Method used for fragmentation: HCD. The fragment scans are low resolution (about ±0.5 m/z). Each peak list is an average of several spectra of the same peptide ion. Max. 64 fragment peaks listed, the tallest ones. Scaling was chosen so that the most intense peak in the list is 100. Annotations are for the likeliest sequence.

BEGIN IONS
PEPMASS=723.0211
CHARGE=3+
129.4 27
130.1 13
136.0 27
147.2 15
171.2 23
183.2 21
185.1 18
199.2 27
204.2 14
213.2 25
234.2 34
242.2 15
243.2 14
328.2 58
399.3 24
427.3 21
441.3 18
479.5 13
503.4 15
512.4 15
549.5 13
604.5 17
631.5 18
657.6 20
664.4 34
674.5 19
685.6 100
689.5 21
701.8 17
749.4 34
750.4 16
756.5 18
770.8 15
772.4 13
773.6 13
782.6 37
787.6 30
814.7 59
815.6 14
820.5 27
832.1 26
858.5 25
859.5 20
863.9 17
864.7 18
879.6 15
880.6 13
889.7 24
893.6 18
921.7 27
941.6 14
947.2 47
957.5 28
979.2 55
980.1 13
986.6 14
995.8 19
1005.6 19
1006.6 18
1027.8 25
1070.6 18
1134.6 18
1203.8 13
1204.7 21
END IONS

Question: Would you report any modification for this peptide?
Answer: Yes, it has oxidation on M15.

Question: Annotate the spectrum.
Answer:
147.2  y1
234.2  y2
749.4  y7
820.5  y8
957.5  y9
479.5  y9^2
1070.6  y10
604.5  y11^2
689.5  y13^2
814.7  y15^2
921.7  y17^2
979.2  y18^2
1027.8  y19^2
685.6  y19^3
441.3  b4
549.5  b10^2
832.1  b15^2
130.1  y1-NH3
772.4  b7-H2O
858.5  b16-H2O^2
183.2  a2
512.4  a5
674.5  b12^2 or b19^3
136.0  imm. Y
750.4  y7 iso1

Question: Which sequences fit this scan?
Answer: LPDDVSYGIHLHAPM(+15.99)AAESK [high]

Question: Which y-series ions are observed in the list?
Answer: y1, y2, y7, y8, y9, y10, y11, y13, y15, y17, y18 and y19.

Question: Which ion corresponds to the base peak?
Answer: m/z 685.6 is identified as y19^3, representing the last 19 residues (PDDVSYGIHLHAPMAAESK), charge 3+.